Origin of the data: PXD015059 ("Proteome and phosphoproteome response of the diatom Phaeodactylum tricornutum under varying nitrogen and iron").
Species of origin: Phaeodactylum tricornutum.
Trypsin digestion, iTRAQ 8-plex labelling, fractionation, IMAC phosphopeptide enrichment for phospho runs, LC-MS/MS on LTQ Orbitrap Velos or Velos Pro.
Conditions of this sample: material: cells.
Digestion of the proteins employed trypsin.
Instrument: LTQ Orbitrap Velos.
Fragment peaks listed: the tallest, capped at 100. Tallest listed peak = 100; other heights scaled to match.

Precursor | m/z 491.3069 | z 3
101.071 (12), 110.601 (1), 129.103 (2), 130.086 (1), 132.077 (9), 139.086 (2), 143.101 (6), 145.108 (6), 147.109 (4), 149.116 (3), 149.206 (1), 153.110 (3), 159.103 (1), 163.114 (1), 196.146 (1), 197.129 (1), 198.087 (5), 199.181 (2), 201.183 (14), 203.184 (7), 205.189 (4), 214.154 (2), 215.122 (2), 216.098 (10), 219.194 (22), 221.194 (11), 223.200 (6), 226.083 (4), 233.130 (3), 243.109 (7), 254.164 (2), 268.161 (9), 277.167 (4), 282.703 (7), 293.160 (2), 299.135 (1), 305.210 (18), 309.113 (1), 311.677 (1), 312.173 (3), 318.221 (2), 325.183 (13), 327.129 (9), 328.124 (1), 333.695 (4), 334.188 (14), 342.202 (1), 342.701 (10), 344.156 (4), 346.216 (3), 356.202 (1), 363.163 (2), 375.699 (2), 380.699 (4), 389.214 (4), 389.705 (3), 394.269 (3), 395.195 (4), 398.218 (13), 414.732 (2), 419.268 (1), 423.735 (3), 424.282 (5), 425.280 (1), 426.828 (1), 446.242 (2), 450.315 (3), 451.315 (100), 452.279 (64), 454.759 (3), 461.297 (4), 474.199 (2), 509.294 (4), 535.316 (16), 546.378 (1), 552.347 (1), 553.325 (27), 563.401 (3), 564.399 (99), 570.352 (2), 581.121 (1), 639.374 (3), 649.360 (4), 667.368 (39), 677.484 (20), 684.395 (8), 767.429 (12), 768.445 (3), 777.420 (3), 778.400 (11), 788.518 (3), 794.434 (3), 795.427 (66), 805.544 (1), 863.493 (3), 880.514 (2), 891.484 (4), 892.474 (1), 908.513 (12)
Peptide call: [+304.2054]-FTNQLLK[+304.2054]
Certainty: 0.99
Modified residues: an iTRAQ 8-plex tag on the N-terminus and an iTRAQ 8-plex tag on K7
Mass error: -2.1 ppm
Intensity explained: 66%
Cleavages seen: 6 of 6
Species: Phaeodactylum tricornutum
Precursor neutral mass: 1470.899 Da
Residues the ladder does not order: none
Assigned peaks: 451.32 (y1 +K[+304.2054]); 564.40 (y2 +L); 282.70 (y2(2+)); 677.48 (y3 +L); 805.54 (y4 +Q); 452.28 (b1 +[+304.2054]-F); 553.33 (b2 +T); 667.37 (b3 +N); 795.43 (b4 +Q); 908.51 (b5 +L); 788.52 (y4-NH3); 535.32 (b2-H2O); 649.36 (b3-H2O); 777.42 (b4-H2O); 778.40 (b4-NH3); 891.48 (b5-NH3); 424.28 (a1); 639.37 (a3); 767.43 (a4); 880.51 (a5); 198.09 (int TN-H2O); 216.10 (int TN); 243.11 (int NQ); 344.16 (int TNQ); 101.07 (Q immonium); 305.21 (whole tag)